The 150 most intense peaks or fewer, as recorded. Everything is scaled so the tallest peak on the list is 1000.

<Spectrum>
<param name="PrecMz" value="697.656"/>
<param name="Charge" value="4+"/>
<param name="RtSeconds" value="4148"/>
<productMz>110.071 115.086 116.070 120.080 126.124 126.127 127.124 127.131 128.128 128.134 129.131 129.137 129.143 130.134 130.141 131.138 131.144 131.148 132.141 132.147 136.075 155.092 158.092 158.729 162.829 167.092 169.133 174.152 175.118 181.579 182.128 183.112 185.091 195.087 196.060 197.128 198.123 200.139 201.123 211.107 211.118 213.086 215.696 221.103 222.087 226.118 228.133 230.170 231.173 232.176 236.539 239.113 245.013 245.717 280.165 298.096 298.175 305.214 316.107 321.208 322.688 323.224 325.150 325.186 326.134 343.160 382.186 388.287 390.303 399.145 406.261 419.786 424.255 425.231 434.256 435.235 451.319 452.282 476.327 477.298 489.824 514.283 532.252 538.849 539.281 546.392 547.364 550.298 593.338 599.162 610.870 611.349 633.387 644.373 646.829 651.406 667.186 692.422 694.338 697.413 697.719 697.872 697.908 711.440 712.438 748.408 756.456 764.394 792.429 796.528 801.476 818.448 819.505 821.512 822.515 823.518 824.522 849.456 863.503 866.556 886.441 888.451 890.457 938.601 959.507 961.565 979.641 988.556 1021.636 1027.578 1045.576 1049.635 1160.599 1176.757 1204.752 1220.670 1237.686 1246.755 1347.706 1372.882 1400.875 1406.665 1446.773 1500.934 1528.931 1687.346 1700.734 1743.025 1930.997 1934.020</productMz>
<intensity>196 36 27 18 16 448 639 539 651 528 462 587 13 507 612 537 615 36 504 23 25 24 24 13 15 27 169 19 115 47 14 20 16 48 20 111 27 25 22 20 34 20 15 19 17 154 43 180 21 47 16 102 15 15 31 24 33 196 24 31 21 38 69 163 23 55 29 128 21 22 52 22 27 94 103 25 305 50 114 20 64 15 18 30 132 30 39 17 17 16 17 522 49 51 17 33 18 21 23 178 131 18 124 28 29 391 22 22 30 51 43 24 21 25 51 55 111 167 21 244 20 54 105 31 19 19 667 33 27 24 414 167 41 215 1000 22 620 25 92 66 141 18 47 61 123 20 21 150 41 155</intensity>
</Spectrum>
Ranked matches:
  [TMTpro]-EK[TMTpro]LPQPVQVDPVTHC[Carbamidomethyl]K[TMTpro], very strong, 99%
Mods: a TMTpro tag on the N-terminus, a TMTpro tag on K2, carbamidomethylation on C15 and a TMTpro tag on K16
Formula: C106[13C]21H210N26[15N]6O34S
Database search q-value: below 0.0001
Neutral mass: 2786.595 Da
Residues whose order the peaks leave open: P11-V12
Assignments:
110.071  imm. H
126.124  tag reporter
126.127  tag reporter
127.124  tag reporter
127.131  tag reporter
128.128  tag reporter
128.134  tag reporter
129.131  tag reporter
129.137  tag reporter
129.143  tag reporter
130.134  tag reporter
130.141  tag reporter
131.138  tag reporter
131.144  tag reporter
131.148  tag reporter
132.141  tag reporter
132.147  tag reporter
169.133  int(PV-CO)
183.112  int(VT-H2O)
185.091  int(DP-CO)
197.128  int(PV)
198.123  int(PQ-CO)
200.139  int(VQ-CO)
201.123  int(VT)
211.118  int(TH-CO)
213.086  int(DP)
221.103  int(TH-H2O)
226.118  int(PQ)
228.133  int(VQ)
239.113  int(TH)
280.165  int(PVT-H2O)
298.096  int(HC[Carbamidomethyl])
298.175  int(PVT)
305.214  tag ion
325.186  int(QPV)
343.160  int(QVD)
399.145  int(THC[Carbamidomethyl])
406.261  a1
424.255  int(PVQV)
425.231  y4(2+)
434.256  b1
435.235  int(PVTH)
451.319  y1
514.283  y6-H2O(2+)
538.849  b4(2+)
539.281  int(PVQVD)
546.392  int(K[TMTpro]L)
550.298  int(PQPVQ)
593.338  y2-H2O
611.349  y2
651.406  b6(2+)
692.422  b7-NH3(2+)
748.408  y3
756.456  b8-NH3(2+)
792.429  y11(2+)
849.456  y4
863.503  b10-NH3(2+)
866.556  b2
961.565  b12-NH3(2+)
979.641  b3
1045.576  y6
1160.599  y7
1176.757  a5
1204.752  b5
1372.882  a7
1400.875  b7
1500.934  a8
1528.931  b8
1743.025  b10

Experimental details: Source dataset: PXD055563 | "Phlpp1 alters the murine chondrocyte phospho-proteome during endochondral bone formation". The analysed material came from Mus musculus. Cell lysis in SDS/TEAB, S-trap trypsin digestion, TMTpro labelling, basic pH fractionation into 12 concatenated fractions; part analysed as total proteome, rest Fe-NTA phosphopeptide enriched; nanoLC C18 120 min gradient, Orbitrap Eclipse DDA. Conditions of this sample: material: chondrocytes; extract: total protein (unenriched); fraction: 09. enzyme=trypsin.